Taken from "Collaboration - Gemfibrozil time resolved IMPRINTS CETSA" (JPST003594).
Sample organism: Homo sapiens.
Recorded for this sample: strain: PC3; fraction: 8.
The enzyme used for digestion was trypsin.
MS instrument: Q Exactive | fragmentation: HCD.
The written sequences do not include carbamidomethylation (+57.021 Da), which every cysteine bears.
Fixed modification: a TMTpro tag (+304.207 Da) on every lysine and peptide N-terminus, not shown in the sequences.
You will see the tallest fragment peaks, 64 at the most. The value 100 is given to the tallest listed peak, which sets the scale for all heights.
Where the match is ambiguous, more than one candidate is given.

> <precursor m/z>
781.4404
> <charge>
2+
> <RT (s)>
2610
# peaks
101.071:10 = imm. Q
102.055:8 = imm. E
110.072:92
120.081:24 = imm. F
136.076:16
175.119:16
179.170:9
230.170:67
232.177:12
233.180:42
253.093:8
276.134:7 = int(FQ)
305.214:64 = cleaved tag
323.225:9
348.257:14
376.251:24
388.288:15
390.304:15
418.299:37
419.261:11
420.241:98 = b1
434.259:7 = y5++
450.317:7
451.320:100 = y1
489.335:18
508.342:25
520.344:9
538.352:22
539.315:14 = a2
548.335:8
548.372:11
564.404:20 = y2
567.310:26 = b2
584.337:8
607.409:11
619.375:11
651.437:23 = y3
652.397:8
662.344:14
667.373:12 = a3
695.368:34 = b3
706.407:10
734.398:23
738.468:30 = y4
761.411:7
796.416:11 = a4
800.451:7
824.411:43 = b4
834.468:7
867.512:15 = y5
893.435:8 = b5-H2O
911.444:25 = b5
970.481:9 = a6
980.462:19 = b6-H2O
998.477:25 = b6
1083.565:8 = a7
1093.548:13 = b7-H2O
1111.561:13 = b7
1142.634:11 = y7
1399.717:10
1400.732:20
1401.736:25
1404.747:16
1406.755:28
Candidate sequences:
- DFQESSIK - firm
PTMs: only the fixed ones; Chemical formula: C57[13C]14H114N12[15N]4O22; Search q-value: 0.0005; Species: Homo sapiens; Neutral mass: 1560.866 Da